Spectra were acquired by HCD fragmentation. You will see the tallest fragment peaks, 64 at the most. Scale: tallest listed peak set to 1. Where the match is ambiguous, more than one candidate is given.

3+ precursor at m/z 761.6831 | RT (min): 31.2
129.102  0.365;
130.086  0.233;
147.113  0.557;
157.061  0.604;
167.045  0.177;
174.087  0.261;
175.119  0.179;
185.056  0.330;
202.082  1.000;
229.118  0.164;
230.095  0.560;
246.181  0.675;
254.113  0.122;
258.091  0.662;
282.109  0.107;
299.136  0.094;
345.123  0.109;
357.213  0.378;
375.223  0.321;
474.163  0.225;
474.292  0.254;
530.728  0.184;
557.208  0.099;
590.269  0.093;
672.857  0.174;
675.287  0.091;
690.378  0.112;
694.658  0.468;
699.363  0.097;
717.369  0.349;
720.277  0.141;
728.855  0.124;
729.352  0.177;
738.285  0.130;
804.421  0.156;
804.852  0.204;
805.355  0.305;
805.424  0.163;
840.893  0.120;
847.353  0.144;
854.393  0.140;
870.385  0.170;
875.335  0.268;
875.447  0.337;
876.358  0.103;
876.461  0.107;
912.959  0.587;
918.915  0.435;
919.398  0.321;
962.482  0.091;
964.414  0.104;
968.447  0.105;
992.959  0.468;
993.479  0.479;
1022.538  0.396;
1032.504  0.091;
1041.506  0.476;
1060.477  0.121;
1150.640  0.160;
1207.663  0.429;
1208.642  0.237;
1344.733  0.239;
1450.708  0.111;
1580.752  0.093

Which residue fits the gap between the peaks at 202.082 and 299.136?
With a residue mass of 97.053, proline (P) matches the gap of 97.054.

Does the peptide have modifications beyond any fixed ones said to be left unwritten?
Yes. Mods: carbamidomethylation on C4.

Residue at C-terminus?
Lysine, symbol K.

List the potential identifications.
SNPC(cam)SETYHGKFANSEVEVK
Confidence: 99%
Competing matches: nothing close

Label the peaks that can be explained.
202.082 -> b_2, 246.181 -> y_2, 147.113 -> y_1, 992.959 -> y_17^2, 694.658 -> y_18^3, 357.213 -> y_3-H2O, 129.102 -> y_1-H2O, 875.447 -> y_8, 185.056 -> b_2-NH3, 375.223 -> y_3, 174.087 -> a_2, 474.292 -> y_4, 130.086 -> y_1-NH3, 474.163 -> int PC(cam)SE, 672.857 -> y_12^2, 804.421 -> y_7, 690.378 -> y_6, 345.123 -> int PC(cam)S, 282.109 -> b_3-NH3, 299.136 -> b_3